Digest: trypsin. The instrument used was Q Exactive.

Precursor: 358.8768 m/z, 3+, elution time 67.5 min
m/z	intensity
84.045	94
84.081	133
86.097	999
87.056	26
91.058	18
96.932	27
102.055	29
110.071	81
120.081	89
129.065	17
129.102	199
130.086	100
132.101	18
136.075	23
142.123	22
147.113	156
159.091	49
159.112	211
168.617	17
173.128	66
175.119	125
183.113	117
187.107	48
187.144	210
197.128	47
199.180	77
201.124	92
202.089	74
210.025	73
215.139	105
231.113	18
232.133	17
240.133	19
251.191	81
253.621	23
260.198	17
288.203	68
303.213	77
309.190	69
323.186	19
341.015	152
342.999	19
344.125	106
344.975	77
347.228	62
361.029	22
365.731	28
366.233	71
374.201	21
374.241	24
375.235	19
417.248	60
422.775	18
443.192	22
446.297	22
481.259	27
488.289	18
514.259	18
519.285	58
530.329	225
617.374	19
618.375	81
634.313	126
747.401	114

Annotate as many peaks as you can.
147.113: y1 | 303.213: y2 | 519.285: y4 | 634.313: y5 | 747.401: y6 | 374.201: y6^2+ | 215.139: b2 | 129.102: y1-H2O | 130.086: y1-NH3 | 197.128: b2-H2O | 187.144: a2 | 84.081: immonium K-NH3 | 86.097: immonium L/I

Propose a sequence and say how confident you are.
{"LTLLDTDRK": 0.99}

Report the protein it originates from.
Bent, isoform F (bt, D1YSG0), residues 3260 to 3268.